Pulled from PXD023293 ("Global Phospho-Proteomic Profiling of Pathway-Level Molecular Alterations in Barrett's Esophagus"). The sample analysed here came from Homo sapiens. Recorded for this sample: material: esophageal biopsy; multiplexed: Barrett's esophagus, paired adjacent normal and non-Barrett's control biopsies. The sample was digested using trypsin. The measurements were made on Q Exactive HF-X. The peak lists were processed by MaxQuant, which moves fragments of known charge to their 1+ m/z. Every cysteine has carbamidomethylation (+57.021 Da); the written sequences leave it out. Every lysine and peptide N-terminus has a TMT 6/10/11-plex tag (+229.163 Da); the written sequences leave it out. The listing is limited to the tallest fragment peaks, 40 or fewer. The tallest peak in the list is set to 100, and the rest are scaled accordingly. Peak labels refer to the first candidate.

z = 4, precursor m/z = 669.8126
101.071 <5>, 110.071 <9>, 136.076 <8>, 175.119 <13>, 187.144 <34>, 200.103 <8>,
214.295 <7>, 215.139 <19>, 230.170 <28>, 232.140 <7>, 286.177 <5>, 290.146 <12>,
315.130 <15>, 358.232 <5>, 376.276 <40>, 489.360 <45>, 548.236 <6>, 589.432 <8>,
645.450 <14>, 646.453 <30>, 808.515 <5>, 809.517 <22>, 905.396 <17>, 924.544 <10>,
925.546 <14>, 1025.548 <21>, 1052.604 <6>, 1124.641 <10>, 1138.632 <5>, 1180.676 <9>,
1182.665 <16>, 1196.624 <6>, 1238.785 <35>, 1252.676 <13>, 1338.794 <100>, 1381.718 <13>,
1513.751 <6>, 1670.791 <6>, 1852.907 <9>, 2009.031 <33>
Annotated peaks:
175.12 → y1 +R
232.14 → y2 +G
905.40 → y8
1025.55 → b4
1138.63 → b5 +I
1252.68 → b6 +N
1381.72 → b7 +E
1670.79 → b9 +CE
136.08 → immonium Y
230.17 → intact tag
Putative IDs:
#1 YCKDINECETPGICMN(deam)GR (prob. 70%)
#2 anything else (prob. 30%)
Measured neutral mass: 2675.221 Da